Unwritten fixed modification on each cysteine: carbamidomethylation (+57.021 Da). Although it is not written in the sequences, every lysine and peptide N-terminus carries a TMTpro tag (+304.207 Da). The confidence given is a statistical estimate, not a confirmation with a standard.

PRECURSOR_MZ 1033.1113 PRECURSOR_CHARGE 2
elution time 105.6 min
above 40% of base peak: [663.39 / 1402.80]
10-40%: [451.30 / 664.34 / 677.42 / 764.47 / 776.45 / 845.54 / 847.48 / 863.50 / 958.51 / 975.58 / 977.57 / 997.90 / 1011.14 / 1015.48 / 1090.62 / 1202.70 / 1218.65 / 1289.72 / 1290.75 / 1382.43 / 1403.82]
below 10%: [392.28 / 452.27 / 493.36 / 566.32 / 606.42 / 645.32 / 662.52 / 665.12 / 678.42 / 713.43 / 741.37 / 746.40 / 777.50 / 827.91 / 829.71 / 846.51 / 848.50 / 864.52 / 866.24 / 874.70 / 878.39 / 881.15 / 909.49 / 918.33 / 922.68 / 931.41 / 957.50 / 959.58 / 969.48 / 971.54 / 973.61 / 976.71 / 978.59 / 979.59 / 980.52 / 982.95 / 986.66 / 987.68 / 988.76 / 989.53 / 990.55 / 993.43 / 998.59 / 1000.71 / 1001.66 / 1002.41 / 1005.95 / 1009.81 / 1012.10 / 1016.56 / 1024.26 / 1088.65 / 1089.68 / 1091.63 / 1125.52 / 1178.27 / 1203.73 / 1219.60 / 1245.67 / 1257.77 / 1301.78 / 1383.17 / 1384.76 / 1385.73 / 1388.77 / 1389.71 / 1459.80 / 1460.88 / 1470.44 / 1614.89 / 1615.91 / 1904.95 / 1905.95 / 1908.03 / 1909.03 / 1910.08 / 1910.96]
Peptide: STLASVNIQALPDK
Estimated confidence: 99%
Other possibilities: none
Mods: only the fixed ones
Elemental formula: C79[13C]14H159N19[15N]4O28
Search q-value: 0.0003
Species: Homo sapiens
Peak labels:
392.28: b1
451.30: y1
452.27: y1 13C
493.36: b2
566.32: y2
606.42: b3
663.39: y3
664.34: y3 13C
677.42: b4
678.42: b4 13C
746.40: b5-H2O
764.47: b5
776.45: y4
777.50: y4 13C
845.54: b6-H2O
847.48: y5
848.50: y5 13C
863.50: b6
864.52: b6 13C
957.50: y6-H2O
958.51: y6-NH3
975.58: y6
976.71: y6 13C
977.57: b7
978.59: b7 13C
1088.65: y7
1089.68: y7 13C
1090.62: b8
1091.63: b8 13C
1202.70: y8
1203.73: y8 13C
1218.65: b9
1219.60: b9 13C
1289.72: b10
1290.75: b10 13C
1301.78: y9
1384.76: b11-H2O
1388.77: y10
1389.71: y10 13C
1402.80: b11
1403.82: b11 13C
1459.80: y11
1460.88: y11 13C
1614.89: b13
1615.91: b13 13C

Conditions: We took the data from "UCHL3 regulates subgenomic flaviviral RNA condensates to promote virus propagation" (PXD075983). Taxonomy: Homo sapiens. The sample: strain: HEK293; material: streptavidin pulldown of cell lysate; extract: biotinylated proteins (BASU proximity labelling, streptavidin enrichment); mixed conditions: ZIKV sfRNA-BoxB or control RNA motif, Zika virus or mock infection. Digestion protease: trypsin. The peptide ions were fragmented by CID; the mass spectrometer was Q Exactive HF. MS2 resolution: low (0.5 m/z tolerance).